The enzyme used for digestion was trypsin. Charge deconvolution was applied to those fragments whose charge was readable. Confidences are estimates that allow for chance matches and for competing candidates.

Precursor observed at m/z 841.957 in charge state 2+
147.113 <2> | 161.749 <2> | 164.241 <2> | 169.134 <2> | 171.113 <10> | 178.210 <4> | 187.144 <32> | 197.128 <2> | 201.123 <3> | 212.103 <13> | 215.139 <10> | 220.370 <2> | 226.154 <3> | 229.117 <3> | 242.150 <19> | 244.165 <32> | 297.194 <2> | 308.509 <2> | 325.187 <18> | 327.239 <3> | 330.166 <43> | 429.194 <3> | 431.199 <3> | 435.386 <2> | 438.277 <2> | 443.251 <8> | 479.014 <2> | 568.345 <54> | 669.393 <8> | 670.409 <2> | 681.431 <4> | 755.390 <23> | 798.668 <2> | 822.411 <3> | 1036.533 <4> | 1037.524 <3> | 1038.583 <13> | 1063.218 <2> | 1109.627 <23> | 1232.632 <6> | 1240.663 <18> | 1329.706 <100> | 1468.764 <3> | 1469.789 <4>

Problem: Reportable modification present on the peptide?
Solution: None.

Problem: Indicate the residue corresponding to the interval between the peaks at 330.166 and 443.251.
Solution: Observed difference: 113.085. Matching residue: leucine or isoleucine (L/I). Residue mass: 113.084.

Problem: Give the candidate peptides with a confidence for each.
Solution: TIDLMADELLPNIPK
Assignment confidence: 0.99
Not ruled out: nothing close

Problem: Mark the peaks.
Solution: 147.113 (y1); 187.144 (a2); 197.128 (b2-18); 201.123 (int. ID-28); 212.103 (int. PN); 215.139 (b2); 226.154 (y2-18); 229.117 (int. ID); 244.165 (y2); 325.187 (int. LPN); 330.166 (b3); 431.199 (int. DLMA); 443.251 (b4); 568.345 (y5); 681.431 (y6); 1038.583 (y9); 1109.627 (y10); 1240.663 (y11); 1468.764 (y13)